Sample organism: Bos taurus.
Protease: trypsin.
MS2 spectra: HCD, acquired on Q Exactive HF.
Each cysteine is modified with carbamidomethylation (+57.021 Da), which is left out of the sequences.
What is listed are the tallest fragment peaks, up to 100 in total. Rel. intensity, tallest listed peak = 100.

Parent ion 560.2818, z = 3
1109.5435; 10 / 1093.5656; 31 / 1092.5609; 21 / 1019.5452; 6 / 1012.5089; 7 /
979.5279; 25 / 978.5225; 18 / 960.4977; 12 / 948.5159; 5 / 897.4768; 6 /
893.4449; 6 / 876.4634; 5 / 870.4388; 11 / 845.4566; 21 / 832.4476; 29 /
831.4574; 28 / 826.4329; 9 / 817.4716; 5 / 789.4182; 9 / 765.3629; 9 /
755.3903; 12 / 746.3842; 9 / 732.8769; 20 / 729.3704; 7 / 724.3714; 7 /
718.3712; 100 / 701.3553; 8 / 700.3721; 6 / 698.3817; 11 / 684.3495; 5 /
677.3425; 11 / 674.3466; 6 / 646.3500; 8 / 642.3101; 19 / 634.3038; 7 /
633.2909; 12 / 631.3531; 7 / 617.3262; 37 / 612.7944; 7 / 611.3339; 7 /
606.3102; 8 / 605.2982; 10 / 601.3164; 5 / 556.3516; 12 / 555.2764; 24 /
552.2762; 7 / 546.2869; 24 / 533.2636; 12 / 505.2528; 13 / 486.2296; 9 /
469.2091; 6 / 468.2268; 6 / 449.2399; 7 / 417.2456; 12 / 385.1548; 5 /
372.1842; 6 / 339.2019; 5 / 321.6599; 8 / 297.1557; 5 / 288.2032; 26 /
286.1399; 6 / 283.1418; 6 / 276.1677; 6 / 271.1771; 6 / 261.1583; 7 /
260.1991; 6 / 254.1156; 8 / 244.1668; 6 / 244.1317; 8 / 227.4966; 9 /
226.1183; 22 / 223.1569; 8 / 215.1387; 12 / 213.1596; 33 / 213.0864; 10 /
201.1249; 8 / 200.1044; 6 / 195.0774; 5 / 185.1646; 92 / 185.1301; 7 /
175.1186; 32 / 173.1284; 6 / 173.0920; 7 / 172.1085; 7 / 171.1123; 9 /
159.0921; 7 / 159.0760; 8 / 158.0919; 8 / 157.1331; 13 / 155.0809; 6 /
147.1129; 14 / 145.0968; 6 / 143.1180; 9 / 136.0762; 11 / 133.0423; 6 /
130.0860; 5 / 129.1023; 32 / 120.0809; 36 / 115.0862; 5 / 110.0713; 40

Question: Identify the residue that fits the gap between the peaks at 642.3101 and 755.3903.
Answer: Difference 113.0802, in line with leucine or isoleucine (L/I) (residue mass 113.0841).

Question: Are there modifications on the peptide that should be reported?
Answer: Modifications to report: none.

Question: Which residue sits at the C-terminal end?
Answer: Arginine (R).

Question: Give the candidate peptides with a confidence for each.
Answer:
  QAAAIDPDAALHAVCR (almost certain, 99%)

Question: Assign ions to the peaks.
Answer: 175.12 -> y(1), 505.25 -> y(4), 642.31 -> y(5), 321.66 -> y(5)++, 755.39 -> y(6), 826.43 -> y(7), 897.48 -> y(8), 449.24 -> y(8)++, 1012.51 -> y(9), 1109.54 -> y(10), 555.28 -> y(10)++, 612.79 -> y(11)++, 200.10 -> b(2), 158.09 -> y(1)-NH3, 254.12 -> b(3)-NH3, 552.28 -> b(6)-H2O, 172.11 -> a(2), 110.07 -> imm. H, 133.04 -> imm. C(cam)

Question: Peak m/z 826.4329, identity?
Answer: The peak at m/z 826.4329 belongs to y(7), i.e. the last 7 residues (ALHAVCR), charge 1+.

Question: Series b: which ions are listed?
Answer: b2.

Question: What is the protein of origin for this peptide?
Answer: Superoxide dismutase [Cu-Zn] (SOD3, A0AAA9TFG3), residues 108 to 123.

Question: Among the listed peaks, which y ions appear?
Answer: y1, y4, y5, y6, y7, y8, y9, y10 and y11.